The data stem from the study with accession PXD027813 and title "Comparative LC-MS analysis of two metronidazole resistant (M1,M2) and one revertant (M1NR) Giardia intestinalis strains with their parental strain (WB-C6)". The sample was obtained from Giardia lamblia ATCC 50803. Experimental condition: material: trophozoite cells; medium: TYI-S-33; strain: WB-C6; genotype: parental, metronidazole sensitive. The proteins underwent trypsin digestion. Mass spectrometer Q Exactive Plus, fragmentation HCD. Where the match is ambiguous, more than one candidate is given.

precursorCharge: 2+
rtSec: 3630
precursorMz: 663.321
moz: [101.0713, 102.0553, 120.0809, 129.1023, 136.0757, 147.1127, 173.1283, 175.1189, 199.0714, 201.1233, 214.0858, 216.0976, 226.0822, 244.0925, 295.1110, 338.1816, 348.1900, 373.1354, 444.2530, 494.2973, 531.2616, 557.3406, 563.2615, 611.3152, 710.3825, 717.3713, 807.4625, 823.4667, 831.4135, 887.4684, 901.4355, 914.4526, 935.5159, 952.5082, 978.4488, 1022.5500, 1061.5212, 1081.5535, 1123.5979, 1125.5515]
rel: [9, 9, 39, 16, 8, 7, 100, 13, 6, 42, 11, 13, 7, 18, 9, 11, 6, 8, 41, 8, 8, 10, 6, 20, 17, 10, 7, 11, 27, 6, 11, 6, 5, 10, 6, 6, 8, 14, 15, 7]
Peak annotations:
y1: 175.1189
y4: 444.2530
y5: 557.3406
y6: 717.3713
y7: 831.4135
y8: 978.4488
y9²⁺: 563.2615
b2: 201.1233
b3: 348.1900
y8-CH4SO: 914.4526
y9-CH4SO: 1061.5212
y9-CH4SO²⁺: 531.2616
a2: 173.1283
internal-FM[+15.9949]: 295.1110
imm F: 120.0809
Top candidate: SIFM[+15.9949]NC[+57.0215]LPATR
Certainty: confident, 99%
Chemical formula: C56H92N16O17S2
Cleavages seen: 7 of 10
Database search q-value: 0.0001
Order not shown by the fragments: S1-I2, P8-T10
Likely interfering peptide: NEEELVTFTSR (2+), giving b2 244.0925, b3 373.1354, y5 611.3152, y6 710.3825, y7 823.4667, y8 952.5082, y9 1081.5535